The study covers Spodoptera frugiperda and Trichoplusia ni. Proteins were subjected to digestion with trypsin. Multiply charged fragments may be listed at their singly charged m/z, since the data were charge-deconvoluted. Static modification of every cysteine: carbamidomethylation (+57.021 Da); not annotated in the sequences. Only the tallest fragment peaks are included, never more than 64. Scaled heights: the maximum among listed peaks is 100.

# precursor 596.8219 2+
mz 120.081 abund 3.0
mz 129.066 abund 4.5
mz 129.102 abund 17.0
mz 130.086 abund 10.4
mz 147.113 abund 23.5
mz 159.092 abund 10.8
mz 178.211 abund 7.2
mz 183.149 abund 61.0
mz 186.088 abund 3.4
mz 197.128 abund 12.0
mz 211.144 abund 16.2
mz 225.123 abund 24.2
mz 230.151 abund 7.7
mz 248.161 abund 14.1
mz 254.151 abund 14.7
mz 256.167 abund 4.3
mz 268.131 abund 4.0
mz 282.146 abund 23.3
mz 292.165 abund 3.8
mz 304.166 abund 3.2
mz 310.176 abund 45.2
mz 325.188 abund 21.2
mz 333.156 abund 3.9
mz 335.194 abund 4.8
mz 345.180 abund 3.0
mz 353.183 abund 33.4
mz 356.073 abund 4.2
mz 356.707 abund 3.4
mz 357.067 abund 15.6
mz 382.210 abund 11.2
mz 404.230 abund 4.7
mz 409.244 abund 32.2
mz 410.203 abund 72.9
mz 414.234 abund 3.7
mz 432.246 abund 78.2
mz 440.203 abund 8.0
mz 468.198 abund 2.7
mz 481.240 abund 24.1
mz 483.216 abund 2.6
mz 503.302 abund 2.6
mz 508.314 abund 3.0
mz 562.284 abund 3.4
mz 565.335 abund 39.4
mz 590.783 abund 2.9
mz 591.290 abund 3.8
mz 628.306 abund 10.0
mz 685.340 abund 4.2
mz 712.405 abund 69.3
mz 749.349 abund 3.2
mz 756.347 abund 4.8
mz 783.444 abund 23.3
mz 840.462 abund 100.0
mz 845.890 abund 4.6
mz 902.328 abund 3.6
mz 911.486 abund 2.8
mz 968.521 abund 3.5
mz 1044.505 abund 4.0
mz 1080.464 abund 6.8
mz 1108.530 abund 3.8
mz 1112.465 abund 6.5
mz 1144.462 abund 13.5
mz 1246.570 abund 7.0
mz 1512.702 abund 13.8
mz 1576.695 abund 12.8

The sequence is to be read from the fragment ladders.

Since the precursor at m/z 596.8219 has charge 2+, its neutral mass is 1191.629 Da.

y series read C-terminus first; origin at water plus a proton (19.018):
y1 147.113: +128.095 = K
y2 310.176: +163.063 = Y
y3 409.244: +99.068 = V
y4 508.314: +99.070 = V
y5 565.335: +57.021 = G
y6 712.405: +147.070 = F
y7 783.444: +71.039 = A
y8 840.462: +57.018 = G
y 968.521: +128.059 = a gap, perhaps Q, or A + G
Taking the last y ion from MH+ leaves 224.12 = a gap (residues unknown)

The b ions, taken from the N-terminus, build up from a proton (1.007):
b 225.123: +224.116 = a gap (residues unknown)
b 282.146: +57.023 = G
b 353.183: +71.037 = A
b 410.203: +57.020 = G
b 481.240: +71.037 = A
b 628.306: +147.066 = F
b 685.340: +57.034 = G

Together the steps give <gap 224.116>GAGAFGVVYK, with each open stretch written as its mass.

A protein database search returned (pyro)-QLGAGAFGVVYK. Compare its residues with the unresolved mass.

Gap 224.116 -> (pyro)-QL (224.116)
Whole peptide: calculated 1191.629 Da, measured 1191.629.

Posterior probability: 0.99
Peak labels:
840.462  y8
410.203  b5
712.405  y6
310.176  y2
565.335  y5
353.183  b4
409.244  y3
225.123  b2
481.240  b6
147.113  y1
783.444  y7
282.146  b3
325.188  a4
129.102  y1-H2O
254.151  a3
197.128  a2
382.210  a5
130.086  y1-NH3
628.306  b7
129.066  int GA
256.167  int GVV
685.340  b8
333.156  int GAFG
292.165  y2-H2O
968.521  y10
356.707  y6++
186.088  int GAG
304.166  int FGV
508.314  y4
120.081  imm. F